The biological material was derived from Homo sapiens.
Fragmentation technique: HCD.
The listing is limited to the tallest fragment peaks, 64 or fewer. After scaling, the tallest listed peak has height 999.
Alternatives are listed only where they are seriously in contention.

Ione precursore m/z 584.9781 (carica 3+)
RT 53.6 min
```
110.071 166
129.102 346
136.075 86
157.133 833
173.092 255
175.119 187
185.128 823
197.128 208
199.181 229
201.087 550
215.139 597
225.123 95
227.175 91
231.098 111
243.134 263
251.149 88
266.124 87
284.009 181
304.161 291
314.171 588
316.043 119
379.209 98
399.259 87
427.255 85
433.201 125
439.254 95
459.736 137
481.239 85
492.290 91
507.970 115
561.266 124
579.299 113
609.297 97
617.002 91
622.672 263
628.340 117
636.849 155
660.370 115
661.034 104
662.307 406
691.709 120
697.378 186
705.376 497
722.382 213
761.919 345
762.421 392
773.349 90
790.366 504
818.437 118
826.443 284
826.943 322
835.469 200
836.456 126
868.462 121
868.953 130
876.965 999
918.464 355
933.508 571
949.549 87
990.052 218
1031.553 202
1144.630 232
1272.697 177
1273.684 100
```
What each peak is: 110.071 imm. H | 175.119 y1 | 231.098 b2 | 304.161 y2 | 379.209 int. LHQ | 433.201 y3 | 459.736 y7++ | 481.239 b4 | 492.290 int. LHQL | 561.266 y4 | 579.299 p-NH3+++ | 609.297 b5 | 628.340 y10-NH3++ | 636.849 y10++ | 662.307 y5 | 705.376 y11++ | 722.382 b6 | 761.919 y12++ | 762.421 y12++ iso1 | 773.349 y6-NH3 | 790.366 y6 | 818.437 b7-NH3 | 826.443 y13++ | 826.943 y13++ iso1 | 835.469 b7 | 876.965 p++ | 918.464 y7 | 1031.553 y8 | 1144.630 y9 | 1272.697 y10
Putative peptide: TELHQLIKQTQEER 99%
Modified residues: none
Calculated mass: 1751.9166 Da
Precursor mass error: -2.4 ppm
Intensity explained: 47%
Backbone bonds with an ion: 13 of 13
Organism: Homo sapiens
Measured neutral mass: 1751.912 Da